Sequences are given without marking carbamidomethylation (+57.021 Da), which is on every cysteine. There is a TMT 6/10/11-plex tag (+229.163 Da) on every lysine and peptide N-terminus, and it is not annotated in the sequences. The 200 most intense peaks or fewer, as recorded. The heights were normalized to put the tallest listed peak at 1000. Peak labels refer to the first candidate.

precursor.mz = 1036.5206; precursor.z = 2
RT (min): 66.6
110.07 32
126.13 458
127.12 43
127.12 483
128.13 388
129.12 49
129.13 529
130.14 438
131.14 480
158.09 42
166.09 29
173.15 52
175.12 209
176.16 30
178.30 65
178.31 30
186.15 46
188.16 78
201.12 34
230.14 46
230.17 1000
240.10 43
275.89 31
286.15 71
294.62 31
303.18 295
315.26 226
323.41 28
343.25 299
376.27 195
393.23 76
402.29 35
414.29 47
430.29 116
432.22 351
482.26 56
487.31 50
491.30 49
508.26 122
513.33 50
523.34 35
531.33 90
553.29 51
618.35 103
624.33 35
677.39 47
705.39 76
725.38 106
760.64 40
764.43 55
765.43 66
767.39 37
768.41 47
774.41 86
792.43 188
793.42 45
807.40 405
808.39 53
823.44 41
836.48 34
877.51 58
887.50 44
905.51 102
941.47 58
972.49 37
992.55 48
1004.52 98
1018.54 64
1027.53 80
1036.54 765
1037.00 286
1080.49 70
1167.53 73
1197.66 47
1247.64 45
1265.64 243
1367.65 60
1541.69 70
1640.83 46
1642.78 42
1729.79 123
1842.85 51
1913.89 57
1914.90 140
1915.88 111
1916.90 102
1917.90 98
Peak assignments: 175.12 (y_1 +R) | 303.18 (y_2 +Q) | 432.22 (y_3 +E) | 807.40 (y_6 +LFD) | 1080.49 (y_9 +SAD) | 1167.53 (y_10 +S) | 1367.65 (y_12 +SI) | 1541.69 (y_14 +SS) | 1642.78 (y_15 +T) | 1729.79 (y_16 +S) | 343.25 (b_1 +L) | 430.29 (b_2 +S) | 531.33 (b_3 +T) | 705.39 (b_5 +SS) | 792.43 (b_6 +S) | 905.51 (b_7 +I) | 992.55 (b_8 +S) | 1265.64 (b_11 +SAD) | 1640.83 (b_14 +LFD) | 158.09 (y_1-NH3) | 286.15 (y_2-NH3) | 513.33 (b_3-H2O) | 774.41 (b_6-H2O) | 887.50 (b_7-H2O) | 1247.64 (b_11-H2O) | 315.26 (a_1) | 402.29 (a_2) | 877.51 (a_7) | 1027.53 (precursor-H2O 2+) | 201.12 (int SI) | 230.17 (intact tag) | 126.13 (reporter) | 127.12 (reporter) | 128.13 (reporter) | 129.13 (reporter) | 130.14 (reporter) | 131.14 (reporter)
Top candidate: LSTSSSISSADLFDEQR
Posterior probability: 99%
Not ruled out: -
Modifications: only the fixed ones; Elemental formula: C84[13C]4H143N22[15N]O34; Intensity explained: 65%; Bonds covered: 11 of 16; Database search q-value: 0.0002

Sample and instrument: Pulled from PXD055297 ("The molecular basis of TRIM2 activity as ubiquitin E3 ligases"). The study's record names Homo sapiens and Mus musculus. The sample: method: TMT isobaric labelling, high pH reversed-phase fractionation, nanoLC-MS/MS DDA; fraction: fraction 10. The proteins were cleaved with trypsin. Which fragmentation method? HCD.